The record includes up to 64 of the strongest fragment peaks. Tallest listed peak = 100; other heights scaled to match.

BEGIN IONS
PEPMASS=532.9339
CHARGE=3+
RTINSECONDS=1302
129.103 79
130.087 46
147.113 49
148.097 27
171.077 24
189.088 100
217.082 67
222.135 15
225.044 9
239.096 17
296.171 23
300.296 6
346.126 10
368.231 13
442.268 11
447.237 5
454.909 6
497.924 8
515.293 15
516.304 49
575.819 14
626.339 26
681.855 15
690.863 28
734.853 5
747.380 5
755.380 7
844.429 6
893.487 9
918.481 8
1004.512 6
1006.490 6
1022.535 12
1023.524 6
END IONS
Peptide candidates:
#1 SEETKENERFTVK | high
Mods: none
Formula: C67H109N19O26
Theoretical neutral mass: 1595.7791 Da
Precursor error: +0.5 ppm
Share of listed intensity explained: 64%
Bonds covered: 7 of 12
Protein match: Complement C3 (C3, Q2UVX4)
Residues: 1320-1332
Organism: Bos taurus
Neutral mass: 1595.780 Da
Explained peaks:
147.113,y1
893.487,y7
1022.535,y8
575.819,y9^2
626.339,y10^2
690.863,y11^2
755.380,y12^2
217.082,b2
346.126,b3
129.103,y1-H2O
130.087,y1-NH3
1004.512,y8-H2O
681.855,y11-H2O^2
189.088,a2

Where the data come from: The sample derives from Plasmodium falciparum 3D7. The study identifies proteins associated with var virulence gene regulatory elements in Plasmodium falciparum by targeting a tagged, catalytically inactive Cas9 to var promoters or introns, cross-linking, and immunoprecipitating chromatin for label-free proteomics. A non-targeted dCas9 strain served as background control, with replicate immunoprecipitations per strain. Conditions of this sample: strain: 3D7. The digestion used trypsin. Fragmentation by HCD; spectra measured on Q Exactive HF-X.